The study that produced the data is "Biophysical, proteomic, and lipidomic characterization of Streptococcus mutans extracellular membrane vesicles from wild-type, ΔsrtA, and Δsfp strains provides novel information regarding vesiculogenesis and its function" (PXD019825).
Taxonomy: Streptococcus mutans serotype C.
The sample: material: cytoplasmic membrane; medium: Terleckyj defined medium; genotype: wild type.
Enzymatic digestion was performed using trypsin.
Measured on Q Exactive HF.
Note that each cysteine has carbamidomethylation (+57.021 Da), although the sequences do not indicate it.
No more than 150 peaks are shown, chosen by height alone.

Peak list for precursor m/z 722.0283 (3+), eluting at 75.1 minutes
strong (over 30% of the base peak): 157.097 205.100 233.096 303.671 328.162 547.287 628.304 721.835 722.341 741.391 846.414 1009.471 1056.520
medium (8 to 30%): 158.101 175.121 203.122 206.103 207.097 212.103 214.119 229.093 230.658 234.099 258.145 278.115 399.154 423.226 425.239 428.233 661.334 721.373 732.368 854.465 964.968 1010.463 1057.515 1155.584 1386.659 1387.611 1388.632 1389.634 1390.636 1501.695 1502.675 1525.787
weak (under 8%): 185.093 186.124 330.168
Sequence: KAANGADILSDVYNANPTAMK 90%
Modified residues: none | Chemical formula: C92H150N26O32S | Backbone bonds with an ion: 9 of 20 | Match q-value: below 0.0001 | Precursor neutral mass: 2163.063 Da
Labelled peaks: 547.287: y5 | 628.304: b7 | 661.334: y6 | 732.368: y7 | 741.391: b8 | 846.414: y8 | 854.465: b9 | 1009.471: y9 | 1056.520: b11 | 1057.515: b11 isotope | 1155.584: b12